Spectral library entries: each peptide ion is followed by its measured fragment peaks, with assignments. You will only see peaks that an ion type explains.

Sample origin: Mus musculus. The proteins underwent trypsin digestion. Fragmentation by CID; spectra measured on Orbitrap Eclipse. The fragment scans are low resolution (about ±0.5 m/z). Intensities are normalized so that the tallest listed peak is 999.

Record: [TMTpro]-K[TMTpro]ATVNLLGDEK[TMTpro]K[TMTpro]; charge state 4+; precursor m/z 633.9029
* 506.90,148 y3^2
* 618.36,112 b6^2
* 649.32,32 y6^2
* 675.07,71 b7^2
* 760.99,119 b9^2
* 762.94,83 y8^2
* 791.56,999 b2-17
* 1105.66,42 b5-17
Posterior probability: 0.99

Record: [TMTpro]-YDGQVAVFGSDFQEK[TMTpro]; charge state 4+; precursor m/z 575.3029
* 354.71,81 y3^2
* 434.45,420 b5^2 or y1-17
* 451.40,839 y1
* 452.38,114 y1 13C
* 469.93,999 b6^2
* 519.52,979 b7^2
* 558.00,859 y7^2
* 562.44,71 y2-18
* 593.05,350 b8^2
* 621.54,95 b9^2
* 631.57,972 y8^2
* 665.20,94 b10^2
* 680.74,224 y9^2
* 708.36,82 y3
* 716.43,135 y10^2
* 722.42,44 b11^2
* 765.96,38 y11^2
* 768.32,174 b4
* 795.92,64 b12^2
* 867.36,74 b5
* 938.55,117 b6
* 939.45,35 b6 13C
* 1037.58,77 b7
* 1038.66,49 b7 13C
Posterior probability: 0.99